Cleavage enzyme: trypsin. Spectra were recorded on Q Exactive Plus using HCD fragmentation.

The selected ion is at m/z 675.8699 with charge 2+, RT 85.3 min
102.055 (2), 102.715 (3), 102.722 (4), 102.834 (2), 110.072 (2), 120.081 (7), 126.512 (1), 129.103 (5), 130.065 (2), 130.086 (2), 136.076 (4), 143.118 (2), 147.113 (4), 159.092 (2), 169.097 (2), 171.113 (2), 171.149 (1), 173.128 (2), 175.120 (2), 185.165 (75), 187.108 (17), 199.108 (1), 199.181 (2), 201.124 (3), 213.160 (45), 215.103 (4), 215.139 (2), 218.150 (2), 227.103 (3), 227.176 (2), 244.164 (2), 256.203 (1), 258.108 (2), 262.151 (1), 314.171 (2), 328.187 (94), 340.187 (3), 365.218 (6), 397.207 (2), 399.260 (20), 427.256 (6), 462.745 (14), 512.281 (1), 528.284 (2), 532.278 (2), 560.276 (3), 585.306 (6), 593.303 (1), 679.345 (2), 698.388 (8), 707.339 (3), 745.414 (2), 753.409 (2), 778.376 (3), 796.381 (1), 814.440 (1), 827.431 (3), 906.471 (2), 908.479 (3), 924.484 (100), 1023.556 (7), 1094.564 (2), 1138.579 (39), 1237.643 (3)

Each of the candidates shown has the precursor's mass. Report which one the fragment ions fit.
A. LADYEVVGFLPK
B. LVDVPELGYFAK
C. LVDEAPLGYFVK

LVDVPELGYFAK, candidate B. A count of matched b and y ions gives 3 for A, 16 for B and 7 for C.

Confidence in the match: 0.99
Annotated peaks: 102.055 -> imm(E); 120.081 -> imm(F); 129.103 -> y1-H2O; 130.086 -> y1-NH3; 136.076 -> imm(Y); 143.118 -> internal-LG-CO; 147.113 -> y1; 171.113 -> internal-LG; 185.165 -> a2; 187.108 -> internal-VD-CO; 199.108 -> internal-PE-CO; 201.124 -> y2-NH3; 213.160 -> b2; 215.103 -> internal-VD; 218.150 -> y2; 227.103 -> internal-PE; 314.171 -> internal-VDV; 328.187 -> b3; 340.187 -> internal-PEL; 365.218 -> y3; 397.207 -> internal-PELG; 399.260 -> a4; 427.256 -> b4; 462.745 -> y8 2+; 512.281 -> y9 2+; 528.284 -> y4; 560.276 -> internal-PELGY; 585.306 -> y5; 698.388 -> y6; 707.339 -> internal-PELGYF; 827.431 -> y7; 906.471 -> y8-H2O; 924.484 -> y8; 1023.556 -> y9; 1138.579 -> y10; 1237.643 -> y11